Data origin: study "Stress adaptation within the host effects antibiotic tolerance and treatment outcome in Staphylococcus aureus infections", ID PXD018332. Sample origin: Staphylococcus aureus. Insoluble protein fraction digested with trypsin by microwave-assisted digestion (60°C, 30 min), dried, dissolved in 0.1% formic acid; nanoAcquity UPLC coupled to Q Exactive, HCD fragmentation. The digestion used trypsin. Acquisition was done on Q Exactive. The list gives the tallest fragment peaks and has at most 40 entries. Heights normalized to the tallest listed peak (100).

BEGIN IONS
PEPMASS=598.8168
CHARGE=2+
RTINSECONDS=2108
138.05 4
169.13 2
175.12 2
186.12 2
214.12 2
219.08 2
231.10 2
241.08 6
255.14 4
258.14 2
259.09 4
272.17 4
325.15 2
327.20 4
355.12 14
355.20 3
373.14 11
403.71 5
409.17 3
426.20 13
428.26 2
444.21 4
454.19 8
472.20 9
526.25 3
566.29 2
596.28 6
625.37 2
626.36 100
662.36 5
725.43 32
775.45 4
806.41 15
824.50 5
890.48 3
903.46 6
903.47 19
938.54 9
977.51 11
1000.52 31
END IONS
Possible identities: {"EENVVPTGVPR": 0.99}
Chemical formula: C51H85N15O18 | Calculated monoisotopic mass: 1195.6197 Da | Precursor error: -0.5 ppm | Matched intensity: 62% | Backbone bonds with an ion: 7 of 10
Fragment annotation:
175.12 → y1
186.12 → int NV-CO
214.12 → int NV
231.10 → a2
241.08 → b2-H2O
255.14 → y2-NH3
258.14 → int TGV
259.09 → b2
272.17 → y2
355.12 → b3-H2O
355.20 → int VPTG
373.14 → b3
428.26 → y4
444.21 → a4
454.19 → b4-H2O
472.20 → b4
626.36 → y6
725.43 → y7
824.50 → y8
938.54 → y9